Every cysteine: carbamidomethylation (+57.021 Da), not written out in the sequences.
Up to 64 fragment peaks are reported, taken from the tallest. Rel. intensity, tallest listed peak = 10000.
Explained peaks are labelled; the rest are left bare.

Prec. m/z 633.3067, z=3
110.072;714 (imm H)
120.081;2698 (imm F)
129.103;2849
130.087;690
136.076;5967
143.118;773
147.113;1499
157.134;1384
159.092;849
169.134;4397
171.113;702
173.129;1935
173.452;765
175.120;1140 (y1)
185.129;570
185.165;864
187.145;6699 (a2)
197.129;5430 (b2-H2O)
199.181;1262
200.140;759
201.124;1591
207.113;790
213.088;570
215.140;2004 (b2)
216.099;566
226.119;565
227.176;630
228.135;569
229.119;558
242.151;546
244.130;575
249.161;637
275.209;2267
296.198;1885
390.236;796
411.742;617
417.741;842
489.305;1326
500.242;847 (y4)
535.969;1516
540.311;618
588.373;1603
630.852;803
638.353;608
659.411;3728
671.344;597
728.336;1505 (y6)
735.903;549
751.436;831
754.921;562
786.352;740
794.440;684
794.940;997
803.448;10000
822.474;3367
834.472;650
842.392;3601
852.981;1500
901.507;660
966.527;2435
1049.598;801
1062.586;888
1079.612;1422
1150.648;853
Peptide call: TLIDSLHEFNPMMGHR - highly likely, 90%
PTMs: none
Formula: C82H128N24O24S2
Calculated mass: 1896.8975 Da
Error: +0.4 ppm
Cleavages seen: 4 of 15
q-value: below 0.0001
Residues whose order the peaks leave open: T1-L2, I3-N10, P11-M12, M13-H15

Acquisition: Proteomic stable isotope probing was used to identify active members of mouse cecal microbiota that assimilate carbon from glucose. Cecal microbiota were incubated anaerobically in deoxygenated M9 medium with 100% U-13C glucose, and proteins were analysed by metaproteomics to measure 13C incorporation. Digest: trypsin. The mass spectrometer used was Orbitrap Fusion Lumos, with HCD as the fragmentation method.